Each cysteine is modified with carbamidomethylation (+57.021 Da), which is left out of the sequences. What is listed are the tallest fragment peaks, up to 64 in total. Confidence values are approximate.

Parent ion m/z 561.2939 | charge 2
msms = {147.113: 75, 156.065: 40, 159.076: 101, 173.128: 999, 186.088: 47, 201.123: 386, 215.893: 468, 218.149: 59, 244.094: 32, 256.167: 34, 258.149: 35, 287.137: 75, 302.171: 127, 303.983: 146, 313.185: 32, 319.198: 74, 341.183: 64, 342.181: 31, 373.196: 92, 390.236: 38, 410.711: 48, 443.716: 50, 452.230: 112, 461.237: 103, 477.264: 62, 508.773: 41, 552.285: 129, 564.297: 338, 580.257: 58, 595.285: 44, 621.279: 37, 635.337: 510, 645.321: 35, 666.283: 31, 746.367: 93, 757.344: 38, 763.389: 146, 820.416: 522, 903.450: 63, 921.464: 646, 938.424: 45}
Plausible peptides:
1) SLTGQASSATAK (confidence 99%)
Modifications: none | Precursor mass error: +0.7 ppm | Cleavages seen: 10 of 11 | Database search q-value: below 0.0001 | Species: Bos taurus | Neutral mass: 1120.573 Da | Order not fixed by the main ion series: S1-L2
Matched peaks: y1 = 147.113, TG internal = 159.076, a2 = 173.128, GQ internal = 186.088, b2 = 201.123, y2 = 218.149, TGQ internal = 287.137, b3 = 302.171, y3 = 319.198, b4-H2O = 341.183, y8-H2O^2 = 373.196, y4 = 390.236, y9^2 = 410.711, y10-H2O^2 = 452.230, y10^2 = 461.237, y5 = 477.264, y11-H2O^2 = 508.773, parent-H2O^2 = 552.285, y6 = 564.297, y7 = 635.337, b7 = 645.321, y8-NH3 = 746.367, y8 = 763.389, y9 = 820.416, y10-H2O = 903.450, y10 = 921.464

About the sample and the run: Organism: Bos taurus. Experimental condition: material: testes parenchyma. Protease used: trypsin. Tandem mass spectra were obtained on Q Exactive by means of HCD fragmentation.